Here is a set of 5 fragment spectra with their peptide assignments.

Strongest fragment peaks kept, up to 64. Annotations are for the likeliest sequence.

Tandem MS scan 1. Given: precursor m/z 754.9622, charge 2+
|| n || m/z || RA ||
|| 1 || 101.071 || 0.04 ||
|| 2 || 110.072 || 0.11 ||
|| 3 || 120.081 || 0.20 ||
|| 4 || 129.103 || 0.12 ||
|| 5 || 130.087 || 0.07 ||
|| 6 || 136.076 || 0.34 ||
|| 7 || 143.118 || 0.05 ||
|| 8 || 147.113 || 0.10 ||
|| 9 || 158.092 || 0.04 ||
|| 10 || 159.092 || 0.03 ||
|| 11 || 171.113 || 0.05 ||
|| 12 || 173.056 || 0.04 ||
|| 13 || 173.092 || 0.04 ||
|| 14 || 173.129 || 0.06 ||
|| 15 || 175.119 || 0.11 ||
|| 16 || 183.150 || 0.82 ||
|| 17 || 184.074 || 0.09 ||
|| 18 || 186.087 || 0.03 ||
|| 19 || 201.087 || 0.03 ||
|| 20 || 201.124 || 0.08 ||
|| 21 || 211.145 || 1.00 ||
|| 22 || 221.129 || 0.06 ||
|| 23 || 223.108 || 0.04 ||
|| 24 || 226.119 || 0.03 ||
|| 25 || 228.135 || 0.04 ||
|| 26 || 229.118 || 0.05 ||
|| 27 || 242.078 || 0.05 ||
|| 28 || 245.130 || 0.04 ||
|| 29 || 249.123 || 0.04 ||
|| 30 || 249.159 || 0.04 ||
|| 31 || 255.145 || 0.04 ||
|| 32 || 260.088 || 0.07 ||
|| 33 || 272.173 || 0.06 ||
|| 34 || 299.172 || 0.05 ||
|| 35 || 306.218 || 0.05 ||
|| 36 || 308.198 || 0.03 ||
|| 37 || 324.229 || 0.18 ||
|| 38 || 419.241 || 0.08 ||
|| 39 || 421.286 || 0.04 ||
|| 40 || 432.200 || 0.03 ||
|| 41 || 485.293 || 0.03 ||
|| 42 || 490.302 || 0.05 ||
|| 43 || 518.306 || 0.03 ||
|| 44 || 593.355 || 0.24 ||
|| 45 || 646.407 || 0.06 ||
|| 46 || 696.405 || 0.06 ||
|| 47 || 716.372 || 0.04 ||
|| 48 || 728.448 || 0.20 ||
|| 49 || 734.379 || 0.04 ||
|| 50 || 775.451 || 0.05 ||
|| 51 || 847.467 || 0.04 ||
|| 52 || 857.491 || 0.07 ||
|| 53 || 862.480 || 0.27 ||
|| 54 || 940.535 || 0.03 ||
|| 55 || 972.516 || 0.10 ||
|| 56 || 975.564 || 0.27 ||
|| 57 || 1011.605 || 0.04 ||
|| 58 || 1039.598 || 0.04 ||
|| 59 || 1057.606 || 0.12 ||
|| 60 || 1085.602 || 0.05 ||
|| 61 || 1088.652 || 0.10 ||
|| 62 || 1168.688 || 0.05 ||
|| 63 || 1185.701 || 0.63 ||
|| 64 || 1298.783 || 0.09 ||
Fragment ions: 147.113 [y1]; 490.302 [y4]; 646.407 [y5]; 775.451 [y6]; 862.480 [y7]; 975.564 [y8]; 1088.652 [y9]; 1185.701 [y10]; 593.355 [y10++]; 1298.783 [y11]; 211.145 [b2]; 324.229 [b3]; 421.286 [b4]; 129.103 [y1-H2O]; 130.087 [y1-NH3]; 1168.688 [y10-NH3]; 306.218 [b3-H2O]; 183.150 [a2]; 173.129 [int. IS-CO]; 201.124 [int. IS]; 245.130 [int. PF]; 308.198 [int. PLP]; 696.405 [int. PLISER]; 120.081 [F immonium]
Putative peptide: LPLPLISERPFVK - very high

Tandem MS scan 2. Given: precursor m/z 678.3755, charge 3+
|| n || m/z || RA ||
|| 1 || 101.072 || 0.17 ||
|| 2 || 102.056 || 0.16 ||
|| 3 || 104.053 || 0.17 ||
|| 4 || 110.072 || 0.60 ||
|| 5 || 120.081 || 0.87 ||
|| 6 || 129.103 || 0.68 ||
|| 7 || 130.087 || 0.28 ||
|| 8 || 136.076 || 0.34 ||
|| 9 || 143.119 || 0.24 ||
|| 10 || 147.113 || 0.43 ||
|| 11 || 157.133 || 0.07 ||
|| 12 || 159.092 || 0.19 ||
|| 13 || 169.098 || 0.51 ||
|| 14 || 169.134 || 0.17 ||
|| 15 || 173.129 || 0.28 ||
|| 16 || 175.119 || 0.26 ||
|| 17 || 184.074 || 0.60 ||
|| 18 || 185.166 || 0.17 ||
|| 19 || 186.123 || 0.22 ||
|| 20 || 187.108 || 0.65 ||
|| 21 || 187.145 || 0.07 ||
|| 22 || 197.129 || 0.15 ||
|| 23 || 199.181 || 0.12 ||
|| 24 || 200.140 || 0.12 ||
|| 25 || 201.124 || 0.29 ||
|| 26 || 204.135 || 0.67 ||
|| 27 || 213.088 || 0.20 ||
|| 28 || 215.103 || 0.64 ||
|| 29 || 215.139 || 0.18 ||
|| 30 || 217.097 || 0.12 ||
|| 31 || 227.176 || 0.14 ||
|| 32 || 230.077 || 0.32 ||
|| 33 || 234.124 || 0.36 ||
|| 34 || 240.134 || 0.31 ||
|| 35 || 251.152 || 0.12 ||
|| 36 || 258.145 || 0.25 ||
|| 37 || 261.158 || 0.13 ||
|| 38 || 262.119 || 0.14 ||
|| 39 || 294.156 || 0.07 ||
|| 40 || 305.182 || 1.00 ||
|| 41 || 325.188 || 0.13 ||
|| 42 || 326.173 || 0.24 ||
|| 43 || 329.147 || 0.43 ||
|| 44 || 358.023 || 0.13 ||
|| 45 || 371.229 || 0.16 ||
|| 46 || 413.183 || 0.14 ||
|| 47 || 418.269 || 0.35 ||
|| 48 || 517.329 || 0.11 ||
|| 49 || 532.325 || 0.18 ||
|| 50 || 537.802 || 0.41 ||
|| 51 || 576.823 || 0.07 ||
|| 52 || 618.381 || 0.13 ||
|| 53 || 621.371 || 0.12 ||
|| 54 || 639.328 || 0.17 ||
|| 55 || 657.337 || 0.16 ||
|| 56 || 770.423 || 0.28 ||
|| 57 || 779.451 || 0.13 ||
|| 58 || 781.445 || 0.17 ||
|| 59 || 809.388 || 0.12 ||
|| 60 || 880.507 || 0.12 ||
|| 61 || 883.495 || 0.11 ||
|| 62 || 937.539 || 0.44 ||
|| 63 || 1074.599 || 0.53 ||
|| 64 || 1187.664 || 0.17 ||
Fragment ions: 147.113 [y1]; 204.135 [y2]; 305.182 [y3]; 418.269 [y4]; 517.329 [y5]; 618.381 [y6]; 781.445 [y7]; 880.507 [y8]; 937.539 [y9]; 1074.599 [y10]; 537.802 [y10++]; 1187.664 [y11]; 779.451 [y15++]; 215.103 [b2]; 329.147 [b3]; 129.103 [y1-H2O]; 130.087 [y1-NH3]; 186.123 [y2-H2O]; 201.124 [y4-NH3++]; 187.108 [a2]; 187.145 [int. IT-CO]; 197.129 [int. IT-H2O]; 199.181 [int. LL-CO]; 215.139 [int. IT]; 227.176 [int. LL]; 230.077 [int. DN]; 234.124 [int. NF-CO]; 240.134 [int. GSL-H2O]; 251.152 [int. LH]; 258.145 [int. GSL]; 262.119 [int. NF]; 294.156 [int. HGV]; 371.229 [int. GSLL]; 110.072 [H immonium]; 120.081 [F immonium]; 136.076 [Y immonium]
Putative peptide: VDNFGSLLLHGVYTVITGK - very high

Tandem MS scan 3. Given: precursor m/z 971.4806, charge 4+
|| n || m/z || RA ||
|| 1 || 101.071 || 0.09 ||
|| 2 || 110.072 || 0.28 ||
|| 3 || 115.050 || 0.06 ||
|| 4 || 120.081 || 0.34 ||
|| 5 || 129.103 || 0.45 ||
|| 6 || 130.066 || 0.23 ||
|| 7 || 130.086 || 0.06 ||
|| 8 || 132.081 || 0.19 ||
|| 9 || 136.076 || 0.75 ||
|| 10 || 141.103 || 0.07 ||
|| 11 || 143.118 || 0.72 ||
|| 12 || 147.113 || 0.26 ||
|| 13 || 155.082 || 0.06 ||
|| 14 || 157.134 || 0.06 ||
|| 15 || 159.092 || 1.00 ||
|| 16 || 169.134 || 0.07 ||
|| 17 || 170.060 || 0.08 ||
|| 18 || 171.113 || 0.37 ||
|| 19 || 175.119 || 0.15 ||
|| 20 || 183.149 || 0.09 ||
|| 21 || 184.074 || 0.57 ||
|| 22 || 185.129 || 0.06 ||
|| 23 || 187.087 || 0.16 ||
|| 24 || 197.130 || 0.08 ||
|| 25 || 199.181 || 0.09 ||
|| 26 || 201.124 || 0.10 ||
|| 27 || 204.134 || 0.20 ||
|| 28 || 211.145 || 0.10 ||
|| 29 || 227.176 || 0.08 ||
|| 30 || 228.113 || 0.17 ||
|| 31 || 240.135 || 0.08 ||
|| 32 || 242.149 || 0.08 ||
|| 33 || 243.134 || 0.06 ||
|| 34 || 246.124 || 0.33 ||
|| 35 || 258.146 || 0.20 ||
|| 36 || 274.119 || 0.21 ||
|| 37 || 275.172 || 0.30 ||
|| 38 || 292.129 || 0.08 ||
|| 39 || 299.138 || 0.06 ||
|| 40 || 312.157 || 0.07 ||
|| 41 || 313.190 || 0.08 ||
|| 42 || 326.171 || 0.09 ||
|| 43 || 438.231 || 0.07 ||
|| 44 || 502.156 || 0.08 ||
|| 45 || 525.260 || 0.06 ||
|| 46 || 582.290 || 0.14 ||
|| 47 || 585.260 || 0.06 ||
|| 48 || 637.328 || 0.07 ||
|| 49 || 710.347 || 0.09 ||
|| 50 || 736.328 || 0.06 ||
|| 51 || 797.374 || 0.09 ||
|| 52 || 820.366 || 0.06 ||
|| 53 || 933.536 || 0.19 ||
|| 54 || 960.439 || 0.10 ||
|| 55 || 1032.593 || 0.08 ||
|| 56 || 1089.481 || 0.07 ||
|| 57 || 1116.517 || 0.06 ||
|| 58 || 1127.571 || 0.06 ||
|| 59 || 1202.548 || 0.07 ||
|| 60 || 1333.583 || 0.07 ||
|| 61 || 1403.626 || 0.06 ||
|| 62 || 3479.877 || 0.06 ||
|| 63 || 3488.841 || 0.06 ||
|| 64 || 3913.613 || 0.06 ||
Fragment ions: 147.113 [y1]; 204.134 [y2]; 275.172 [y3]; 438.231 [y4]; 525.260 [y5]; 582.290 [y6]; 710.347 [y8]; 797.374 [y9]; 960.439 [y10]; 1089.481 [y11]; 1202.548 [y12]; 171.113 [b2]; 258.146 [b3]; 129.103 [y1-H2O]; 130.086 [y1-NH3]; 240.135 [b3-H2O]; 143.118 [a2]; 115.050 [int. GG]; 199.181 [int. LI-CO]; 201.124 [int. LS]; 227.176 [int. LI]; 243.134 [int. LE]; 246.124 [int. SW-CO]; 274.119 [int. SW]; 292.129 [int. YAG]; 110.072 [H immonium]; 136.076 [Y immonium]; 159.092 [W immonium]
Putative peptide: GLSWGGSLIRPEATGYGLVYYVGHM(+15.99)LEYSGAGSYAGK - high

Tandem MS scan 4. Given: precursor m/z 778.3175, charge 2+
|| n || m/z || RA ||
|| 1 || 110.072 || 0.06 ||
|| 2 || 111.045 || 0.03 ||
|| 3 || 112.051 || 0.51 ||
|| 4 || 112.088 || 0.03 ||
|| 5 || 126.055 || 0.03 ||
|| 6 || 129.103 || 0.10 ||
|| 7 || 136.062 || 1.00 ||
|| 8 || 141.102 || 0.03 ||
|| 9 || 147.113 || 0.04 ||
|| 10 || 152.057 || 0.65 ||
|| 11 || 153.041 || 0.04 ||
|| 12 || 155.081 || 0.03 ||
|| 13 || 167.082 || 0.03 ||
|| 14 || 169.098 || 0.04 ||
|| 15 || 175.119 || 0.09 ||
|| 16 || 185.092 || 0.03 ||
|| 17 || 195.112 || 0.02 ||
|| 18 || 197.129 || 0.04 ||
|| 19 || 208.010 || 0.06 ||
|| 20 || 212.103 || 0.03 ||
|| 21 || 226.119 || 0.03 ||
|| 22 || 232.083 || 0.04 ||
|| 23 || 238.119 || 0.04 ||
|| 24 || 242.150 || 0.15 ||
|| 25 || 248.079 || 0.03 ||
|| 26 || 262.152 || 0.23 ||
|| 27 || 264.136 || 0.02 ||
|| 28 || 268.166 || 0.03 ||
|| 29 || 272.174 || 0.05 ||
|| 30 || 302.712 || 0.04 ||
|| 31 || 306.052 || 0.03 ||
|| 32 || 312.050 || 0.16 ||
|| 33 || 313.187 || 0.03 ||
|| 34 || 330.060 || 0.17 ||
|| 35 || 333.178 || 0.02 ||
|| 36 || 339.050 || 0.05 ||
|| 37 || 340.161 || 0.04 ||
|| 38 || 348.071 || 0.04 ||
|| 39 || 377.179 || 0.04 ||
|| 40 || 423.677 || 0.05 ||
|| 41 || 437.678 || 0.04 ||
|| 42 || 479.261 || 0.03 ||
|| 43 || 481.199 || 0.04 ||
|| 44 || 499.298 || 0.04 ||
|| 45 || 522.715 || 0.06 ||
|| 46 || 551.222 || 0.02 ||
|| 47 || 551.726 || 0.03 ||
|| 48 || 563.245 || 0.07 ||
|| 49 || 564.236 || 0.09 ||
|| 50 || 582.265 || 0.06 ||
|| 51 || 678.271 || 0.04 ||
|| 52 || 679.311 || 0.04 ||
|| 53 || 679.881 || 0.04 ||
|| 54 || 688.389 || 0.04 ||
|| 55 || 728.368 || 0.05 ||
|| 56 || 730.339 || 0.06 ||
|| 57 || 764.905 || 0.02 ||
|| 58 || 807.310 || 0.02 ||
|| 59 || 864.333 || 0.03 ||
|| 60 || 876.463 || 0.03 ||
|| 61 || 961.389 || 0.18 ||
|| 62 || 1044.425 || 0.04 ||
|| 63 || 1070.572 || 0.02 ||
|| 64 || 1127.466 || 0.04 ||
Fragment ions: 175.119 [y1]; 262.152 [y2]; 377.179 [y3]; 563.245 [y5]; 678.271 [y6]; 807.310 [y7]; 864.333 [y8]; 961.389 [y9]; 481.199 [y9++]; 242.150 [b3]; 313.187 [b4]; 1044.425 [y10-H3PO4]; 522.715 [y10-H3PO4++]; 112.088 [R-NH3 immonium]
Putative peptide: GALATT(+79.97)PGEDADDSR - high

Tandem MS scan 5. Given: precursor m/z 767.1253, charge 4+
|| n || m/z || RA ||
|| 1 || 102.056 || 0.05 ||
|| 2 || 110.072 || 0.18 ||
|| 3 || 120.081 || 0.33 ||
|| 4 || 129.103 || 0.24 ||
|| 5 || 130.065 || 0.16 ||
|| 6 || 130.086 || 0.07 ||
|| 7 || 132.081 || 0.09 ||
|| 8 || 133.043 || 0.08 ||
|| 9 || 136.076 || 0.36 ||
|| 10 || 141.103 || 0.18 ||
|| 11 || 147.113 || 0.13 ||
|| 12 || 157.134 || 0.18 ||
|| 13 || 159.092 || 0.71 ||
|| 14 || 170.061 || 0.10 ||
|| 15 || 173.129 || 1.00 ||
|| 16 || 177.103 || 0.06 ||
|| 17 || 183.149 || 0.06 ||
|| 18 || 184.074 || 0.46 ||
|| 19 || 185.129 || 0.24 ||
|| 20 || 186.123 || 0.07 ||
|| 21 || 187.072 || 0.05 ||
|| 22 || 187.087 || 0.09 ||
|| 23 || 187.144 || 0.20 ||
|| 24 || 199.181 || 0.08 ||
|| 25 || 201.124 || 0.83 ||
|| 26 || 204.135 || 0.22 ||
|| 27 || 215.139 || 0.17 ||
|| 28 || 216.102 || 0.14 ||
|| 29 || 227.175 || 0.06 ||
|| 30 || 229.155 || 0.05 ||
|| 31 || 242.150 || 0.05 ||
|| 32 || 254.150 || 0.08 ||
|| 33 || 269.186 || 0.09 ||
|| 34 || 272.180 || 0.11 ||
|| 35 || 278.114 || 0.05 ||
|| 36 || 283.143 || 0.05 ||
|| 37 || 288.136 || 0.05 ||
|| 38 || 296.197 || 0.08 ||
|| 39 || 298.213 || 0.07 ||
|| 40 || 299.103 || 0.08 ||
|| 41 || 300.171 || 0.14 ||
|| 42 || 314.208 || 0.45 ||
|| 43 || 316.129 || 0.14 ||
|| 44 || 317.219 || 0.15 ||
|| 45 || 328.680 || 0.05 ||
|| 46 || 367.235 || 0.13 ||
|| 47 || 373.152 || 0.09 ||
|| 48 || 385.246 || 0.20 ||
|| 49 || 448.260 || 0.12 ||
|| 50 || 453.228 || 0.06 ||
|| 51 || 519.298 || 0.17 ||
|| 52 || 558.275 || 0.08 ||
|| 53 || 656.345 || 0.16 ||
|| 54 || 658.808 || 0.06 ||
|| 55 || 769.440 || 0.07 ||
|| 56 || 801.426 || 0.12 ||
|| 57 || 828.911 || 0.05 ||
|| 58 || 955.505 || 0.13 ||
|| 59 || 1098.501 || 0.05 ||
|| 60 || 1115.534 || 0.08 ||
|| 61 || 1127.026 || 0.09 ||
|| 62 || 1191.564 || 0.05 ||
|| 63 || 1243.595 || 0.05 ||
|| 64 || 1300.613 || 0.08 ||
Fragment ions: 147.113 [y1]; 204.135 [y2]; 317.219 [y3]; 448.260 [y4]; 519.298 [y5]; 328.680 [y6++]; 769.440 [y7]; 955.505 [y9]; 1115.534 [y10]; 558.275 [y10++]; 1243.595 [y12]; 1300.613 [y13]; 828.911 [y16++]; 1127.026 [y21++]; 201.124 [b2]; 314.208 [b3]; 385.246 [b4]; 129.103 [y1-H2O]; 130.086 [y1-NH3]; 186.123 [y2-H2O]; 296.197 [b3-H2O]; 367.235 [b4-H2O]; 173.129 [a2]; 157.134 [int. LA-CO]; 185.129 [int. LA]; 187.072 [int. EG]; 199.181 [int. LL-CO]; 227.175 [int. LL]; 278.114 [int. YN]; 288.136 [int. WE-CO]; 298.213 [int. LLA]; 300.171 [int. LW]; 316.129 [int. WE]; 373.152 [int. WEG]; 453.228 [int. IHAM]; 102.056 [E immonium]; 110.072 [H immonium]; 120.081 [F immonium]; 133.043 [C(cam) immonium]; 136.076 [Y immonium]; 159.092 [W immonium]
Putative peptide: SLLALWEGFYNDKDLGGAC(+57.02)GEIHAMLGK - very high

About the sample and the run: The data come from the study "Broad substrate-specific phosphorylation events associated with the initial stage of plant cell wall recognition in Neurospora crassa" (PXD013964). Organism(s): Neurospora crassa. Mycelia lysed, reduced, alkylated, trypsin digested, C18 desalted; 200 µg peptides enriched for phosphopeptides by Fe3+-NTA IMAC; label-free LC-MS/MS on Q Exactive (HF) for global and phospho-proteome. Protein digestion was performed with trypsin.